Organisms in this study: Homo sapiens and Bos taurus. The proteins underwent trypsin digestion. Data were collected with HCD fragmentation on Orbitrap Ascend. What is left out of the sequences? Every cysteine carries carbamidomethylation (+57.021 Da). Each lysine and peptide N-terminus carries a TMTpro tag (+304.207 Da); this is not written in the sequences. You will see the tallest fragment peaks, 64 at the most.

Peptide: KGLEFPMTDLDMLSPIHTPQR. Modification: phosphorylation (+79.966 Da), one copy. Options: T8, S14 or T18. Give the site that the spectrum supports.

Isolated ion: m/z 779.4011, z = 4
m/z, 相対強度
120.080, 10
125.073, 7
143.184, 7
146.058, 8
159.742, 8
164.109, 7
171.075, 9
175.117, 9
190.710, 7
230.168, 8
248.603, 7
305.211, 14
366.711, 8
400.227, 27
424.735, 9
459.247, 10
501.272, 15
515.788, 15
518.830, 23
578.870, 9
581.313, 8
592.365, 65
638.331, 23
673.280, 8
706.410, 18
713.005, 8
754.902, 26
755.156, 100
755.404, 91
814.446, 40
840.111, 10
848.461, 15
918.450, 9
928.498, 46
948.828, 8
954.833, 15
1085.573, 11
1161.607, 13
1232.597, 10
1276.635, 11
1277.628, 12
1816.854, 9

Judged by y4 at 501.272, y5 at 638.331 and y7 at 848.461, the fit is to S14 and not to T18. Take b9(2+) at 814.446 and b11(2+) at 928.498: this evidence fits S14 and not T8. The peptide is KGLEFPMTDLDMLS(+79.97)PIHTPQR, with the modification on S14.

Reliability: 99%
Peak labels: 175.12 y1; 400.23 y3; 501.27 y4; 638.33 y5; 848.46 y7; 424.74 y7(2+); 518.83 b4(2+); 592.37 b5(2+); 706.41 b7(2+); 814.45 b9(2+); 928.50 b11(2+); 459.25 y8-H3PO4(2+); 515.79 y9-H3PO4(2+); 1161.61 y10-H3PO4; 581.31 y10-H3PO4(2+); 1276.64 y11-H3PO4; 754.90 prec-H3PO4(4+); 673.28 PMTDLD internal; 120.08 Imm-F; 305.21 intact tag; 1277.63 y11-H3PO4 M+1